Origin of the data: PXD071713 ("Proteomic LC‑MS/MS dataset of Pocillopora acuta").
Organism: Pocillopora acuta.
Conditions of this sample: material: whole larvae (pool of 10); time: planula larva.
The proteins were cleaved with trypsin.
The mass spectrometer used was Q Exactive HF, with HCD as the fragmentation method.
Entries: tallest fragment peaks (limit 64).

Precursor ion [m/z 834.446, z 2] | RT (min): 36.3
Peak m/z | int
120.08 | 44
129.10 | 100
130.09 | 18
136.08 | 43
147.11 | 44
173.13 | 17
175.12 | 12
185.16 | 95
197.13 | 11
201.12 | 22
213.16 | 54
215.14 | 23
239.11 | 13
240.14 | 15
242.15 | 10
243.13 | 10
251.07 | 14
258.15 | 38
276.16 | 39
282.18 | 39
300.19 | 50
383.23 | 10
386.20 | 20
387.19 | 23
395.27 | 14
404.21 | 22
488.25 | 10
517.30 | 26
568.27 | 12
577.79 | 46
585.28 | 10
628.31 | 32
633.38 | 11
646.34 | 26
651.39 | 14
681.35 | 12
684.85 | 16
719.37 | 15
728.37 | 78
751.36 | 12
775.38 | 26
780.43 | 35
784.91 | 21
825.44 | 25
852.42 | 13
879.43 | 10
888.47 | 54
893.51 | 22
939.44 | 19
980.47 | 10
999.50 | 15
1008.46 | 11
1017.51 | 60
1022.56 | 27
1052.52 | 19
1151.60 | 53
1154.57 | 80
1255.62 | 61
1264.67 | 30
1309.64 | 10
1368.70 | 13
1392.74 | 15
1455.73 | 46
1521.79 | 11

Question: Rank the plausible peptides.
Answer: VISLTHELEELQEK
Chance of being right: 99%
Also possible: none found

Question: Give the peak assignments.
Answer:
129.10  y(1)-H2O
185.16  a(2)
1154.57  y(9)
728.37  y(12)^2+
1255.62  y(10)
1017.51  y(8)
888.47  y(7)
213.16  b(2)
1151.60  b(10)
300.19  b(3)
577.79  y(9)^2+
1455.73  y(12)
147.11  y(1)
282.18  b(3)-H2O
276.16  y(2)
258.15  y(2)-H2O
780.43  b(7)
628.31  y(10)^2+
1264.67  b(11)
1022.56  b(9)
775.38  y(6)
646.34  y(5)
517.30  y(4)
825.44  p-H2O^2+
215.14  internal LT
387.19  y(3)-NH3
201.12  internal IS
893.51  b(8)
404.21  y(3)
784.91  y(13)^2+
386.20  y(3)-H2O
130.09  y(1)-NH3
173.13  internal IS-CO
684.85  y(11)^2+
1392.74  b(12)
999.50  y(8)-H2O
719.37  y(12)-H2O^2+
395.27  b(4)-H2O
651.39  b(6)
1368.70  y(11)
239.11  internal TH
633.38  b(6)-H2O
1521.79  b(13)
197.13  internal LT-H2O
243.13  internal EL
242.15  internal LQ

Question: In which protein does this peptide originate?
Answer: Myosin motor domain-containing protein (pdam_00005731, A0A3M6UZZ8, Pocillopora damicornis), residues 1489 to 1502 (shared; other genes: 1).